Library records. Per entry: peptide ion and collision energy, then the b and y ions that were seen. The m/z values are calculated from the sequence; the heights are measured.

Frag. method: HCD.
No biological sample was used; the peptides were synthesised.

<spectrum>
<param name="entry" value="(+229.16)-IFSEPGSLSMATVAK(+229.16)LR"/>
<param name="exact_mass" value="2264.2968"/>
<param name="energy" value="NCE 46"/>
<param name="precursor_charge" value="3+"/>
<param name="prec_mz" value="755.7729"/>
<mz_array>175.12 288.20 343.25 490.32 577.35 603.37 645.46 703.42 706.40 716.50 780.46 815.57 860.47 916.61 947.50 987.65 1118.69 1205.72 1318.81 1559.91</mz_array>
<intensity_array>56.0 7.0 100.0 44.0 43.0 4.0 4.0 4.0 99.0 14.0 6.0 10.0 17.0 11.0 17.0 15.0 11.0 11.0 3.0 6.0</intensity_array>
<ion>"y1" "y2" "b1" "b2" "b3" "y9²⁺" "y3" "y11²⁺" "b4" "y4" "y13²⁺" "y5" "b6" "y6" "b7" "y7" "y8" "y9" "y10" "y13"</ion>
</spectrum>

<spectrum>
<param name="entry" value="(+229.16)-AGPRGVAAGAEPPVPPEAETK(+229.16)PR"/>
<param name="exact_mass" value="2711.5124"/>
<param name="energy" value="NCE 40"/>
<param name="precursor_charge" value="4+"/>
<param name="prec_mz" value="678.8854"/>
<mz_array>175.12 272.17 301.21 306.19 358.23 365.74 418.57 419.76 455.28 465.78 483.79 516.30 519.31 530.30 578.83 583.83 627.36 632.35 676.89 680.88 730.48 773.94 859.52 930.56 966.57 1037.61 1059.60 1156.65 1166.65 1253.71 1449.83</mz_array>
<intensity_array>3.0 3.0 2.0 2.0 1.0 5.0 3.0 2.0 2.0 9.0 16.0 3.0 23.0 2.0 26.0 100.0 53.0 38.0 2.0 5.0 3.0 8.0 2.0 7.0 3.0 4.0 5.0 18.0 21.0 27.0 1.0</intensity_array>
<ion>"y1" "y2" "b1" "b4²⁺" "b2" "y4²⁺" "y9³⁺" "b7²⁺" "b3" "y6²⁺" "b9²⁺" "y12³⁺" "b10²⁺" "y7²⁺" "y8²⁺" "b11²⁺" "y9²⁺" "b12²⁺" "y10²⁺" "b13²⁺" "y4" "y12²⁺" "y5" "y6" "b9" "b10" "y7" "y8" "b11" "y9" "y11"</ion>
</spectrum>

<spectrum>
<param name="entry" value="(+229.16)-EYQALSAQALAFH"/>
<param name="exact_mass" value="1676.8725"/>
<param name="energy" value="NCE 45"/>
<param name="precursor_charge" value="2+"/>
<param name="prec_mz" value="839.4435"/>
<mz_array>156.08 303.15 359.21 374.18 522.28 650.33 721.37 834.46 921.49 992.53 1120.58</mz_array>
<intensity_array>100.0 10.0 25.0 2.0 14.0 28.0 29.0 9.0 6.0 2.0 2.0</intensity_array>
<ion>"y1" "y2" "b1" "y3" "b2" "b3" "b4" "b5" "b6" "b7" "b8"</ion>
</spectrum>

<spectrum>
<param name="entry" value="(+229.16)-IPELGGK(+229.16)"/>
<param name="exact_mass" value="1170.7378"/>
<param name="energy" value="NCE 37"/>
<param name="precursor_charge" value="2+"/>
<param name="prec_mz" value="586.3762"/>
<mz_array>343.25 376.28 415.25 433.30 490.32 569.35 603.40 682.43 732.45 829.50</mz_array>
<intensity_array>61.0 7.0 4.0 6.0 19.0 5.0 20.0 3.0 6.0 100.0</intensity_array>
<ion>"b1" "y1" "y6²⁺" "y2" "y3" "b3" "y4" "b4" "y5" "y6"</ion>
</spectrum>

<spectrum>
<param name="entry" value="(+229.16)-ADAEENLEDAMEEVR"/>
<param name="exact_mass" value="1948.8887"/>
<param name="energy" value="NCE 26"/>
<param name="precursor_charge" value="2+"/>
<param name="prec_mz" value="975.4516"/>
<mz_array>175.12 274.19 301.21 403.23 416.23 487.27 616.31 734.35 745.36 849.38 859.40 972.48 978.42 1091.50 1101.53 1205.55 1216.55 1287.59 1334.59 1418.63 1463.63 1534.67 1547.67 1649.70 1676.72</mz_array>
<intensity_array>39.0 49.0 21.0 19.0 87.0 17.0 27.0 100.0 20.0 25.0 15.0 11.0 11.0 9.0 26.0 20.0 89.0 13.0 14.0 13.0 14.0 50.0 17.0 17.0 23.0</intensity_array>
<ion>"y1" "y2" "b1" "y3" "b2" "b3" "b4" "y6" "b5" "y7" "b6" "b7" "y8" "y9" "b8" "y10" "b9" "b10" "y11" "b11" "y12" "y13" "b12" "y14" "b13"</ion>
</spectrum>

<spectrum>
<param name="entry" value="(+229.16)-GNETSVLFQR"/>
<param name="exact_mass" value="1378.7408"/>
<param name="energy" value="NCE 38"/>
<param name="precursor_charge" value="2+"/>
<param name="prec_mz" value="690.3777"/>
<mz_array>175.12 287.19 303.18 401.23 450.25 530.28 563.33 631.32 662.40 718.36 749.43 817.43 850.48 930.51 979.52 1077.58 1093.56 1205.64</mz_array>
<intensity_array>100.0 20.0 15.0 17.0 12.0 27.0 11.0 15.0 6.0 51.0 10.0 57.0 17.0 36.0 5.0 11.0 4.0 8.0</intensity_array>
<ion>"y1" "b1" "y2" "b2" "y3" "b3" "y4" "b4" "y5" "b5" "y6" "b6" "y7" "b7" "y8" "b8" "y9" "b9"</ion>
</spectrum>

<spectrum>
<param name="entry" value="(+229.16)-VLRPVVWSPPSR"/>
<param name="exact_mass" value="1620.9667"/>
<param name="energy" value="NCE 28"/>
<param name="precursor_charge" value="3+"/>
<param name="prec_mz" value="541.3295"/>
<mz_array>175.12 228.63 299.72 329.24 359.20 365.19 397.78 442.32 447.31 456.26 543.29 583.87 598.42 632.39 647.37 724.43 729.37 828.44 1024.56 1166.72</mz_array>
<intensity_array>51.0 11.0 70.0 9.0 8.0 4.0 5.0 3.0 16.0 30.0 30.0 100.0 9.0 4.0 10.0 48.0 33.0 14.0 20.0 5.0</intensity_array>
<ion>"y1" "y4²⁺" "b3²⁺" "b1" "y3" "y6²⁺" "b5²⁺" "b2" "b6²⁺" "y4" "y5" "b8²⁺" "b3" "b9²⁺" "y11²⁺" "b11²⁺" "y6" "y7" "y9" "b8"</ion>
</spectrum>

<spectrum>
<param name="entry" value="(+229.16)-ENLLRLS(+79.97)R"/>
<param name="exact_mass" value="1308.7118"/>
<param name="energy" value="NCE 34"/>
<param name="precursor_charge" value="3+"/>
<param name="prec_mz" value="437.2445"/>
<mz_array>175.12 359.21 428.27 473.26 484.81 586.34 699.42</mz_array>
<intensity_array>12.0 24.0 26.0 100.0 3.0 59.0 6.0</intensity_array>
<ion>"y1" "b1" "b5²⁺" "b2" "b6²⁺" "b3" "b4"</ion>
</spectrum>

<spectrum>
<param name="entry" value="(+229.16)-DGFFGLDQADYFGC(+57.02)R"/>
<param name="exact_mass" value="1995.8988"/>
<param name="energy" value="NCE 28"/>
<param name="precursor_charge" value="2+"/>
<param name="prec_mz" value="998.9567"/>
<mz_array>175.12 335.15 345.20 392.17 402.22 539.24 549.29 696.36 702.30 753.38 817.33 866.46 888.37 981.49 1016.43 1109.55 1131.45 1180.58 1244.54 1295.61 1301.56 1448.63 1458.67 1652.72</mz_array>
<intensity_array>17.0 3.0 56.0 10.0 12.0 8.0 29.0 22.0 100.0 9.0 5.0 11.0 5.0 50.0 40.0 4.0 6.0 3.0 1.0 19.0 6.0 2.0 1.0 1.0</intensity_array>
<ion>"y1" "y2" "b1" "y3" "b2" "y4" "b3" "b4" "y5" "b5" "y6" "b6" "y7" "b7" "y8" "b8" "y9" "b9" "y10" "b10" "y11" "y12" "b11" "y14"</ion>
</spectrum>

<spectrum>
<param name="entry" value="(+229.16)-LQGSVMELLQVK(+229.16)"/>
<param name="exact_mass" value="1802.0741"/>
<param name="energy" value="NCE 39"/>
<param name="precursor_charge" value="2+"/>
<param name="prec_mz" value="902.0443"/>
<mz_array>343.25 376.28 471.31 475.34 528.33 603.40 615.37 714.43 716.49 829.57 845.48 958.61 974.52 1087.60 1089.65 1188.72 1200.69 1275.75 1328.74 1332.78 1427.81 1460.83</mz_array>
<intensity_array>75.0 100.0 43.8 51.6 15.6 40.6 31.2 32.8 25.0 15.6 20.3 7.8 40.6 26.6 12.5 4.7 17.2 1.6 12.5 7.8 3.1 3.1</intensity_array>
<ion>"b1" "y1" "b2" "y2" "b3" "y3" "b4" "b5" "y4" "y5" "b6" "y6" "b7" "b8" "y7" "y8" "b9" "y9" "b10" "y10" "b11" "y11"</ion>
</spectrum>

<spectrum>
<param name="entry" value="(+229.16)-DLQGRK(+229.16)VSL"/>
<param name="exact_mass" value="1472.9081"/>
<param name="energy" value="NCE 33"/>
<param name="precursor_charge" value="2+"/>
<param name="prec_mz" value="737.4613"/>
<mz_array>345.20 444.80 458.28 508.82 565.37 578.86 586.34 628.40 643.36 671.91 675.46 799.46 888.58 1016.64 1129.73</mz_array>
<intensity_array>16.0 1.0 5.0 5.0 100.0 7.0 5.0 18.0 1.0 13.0 4.0 3.0 3.0 2.0 8.0</intensity_array>
<ion>"b1" "y6²⁺" "b2" "y7²⁺" "y8²⁺" "b6²⁺" "b3" "b7²⁺" "b4" "b8²⁺" "y4" "b5" "y6" "y7" "y8"</ion>
</spectrum>

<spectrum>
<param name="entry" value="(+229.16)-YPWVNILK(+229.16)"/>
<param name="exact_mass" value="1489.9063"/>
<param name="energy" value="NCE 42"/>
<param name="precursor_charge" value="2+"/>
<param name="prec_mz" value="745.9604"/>
<mz_array>376.28 393.23 489.36 490.29 602.44 676.37 716.49 775.43 815.56 889.48 1001.63 1098.69</mz_array>
<intensity_array>72.0 100.0 48.0 12.0 20.0 22.0 46.0 17.0 31.0 19.0 7.0 30.0</intensity_array>
<ion>"y1" "b1" "y2" "b2" "y3" "b3" "y4" "b4" "y5" "b5" "y6" "y7"</ion>
</spectrum>

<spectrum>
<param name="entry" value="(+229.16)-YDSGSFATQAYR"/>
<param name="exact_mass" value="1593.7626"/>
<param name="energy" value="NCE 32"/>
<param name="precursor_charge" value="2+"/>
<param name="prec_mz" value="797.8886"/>
<mz_array>175.12 338.18 393.23 409.22 508.26 537.28 595.29 638.33 652.31 709.36 739.35 856.43 886.41 943.46 957.45 1000.48 1058.50 1087.52 1186.56 1202.54 1257.59</mz_array>
<intensity_array>59.0 7.0 32.0 9.0 100.0 7.0 12.0 6.0 9.0 10.0 27.0 8.0 29.0 7.0 35.0 17.0 21.0 89.0 19.0 37.0 18.0</intensity_array>
<ion>"y1" "y2" "b1" "y3" "b2" "y4" "b3" "y5" "b4" "y6" "b5" "y7" "b6" "y8" "b7" "y9" "b8" "y10" "b9" "y11" "b10"</ion>
</spectrum>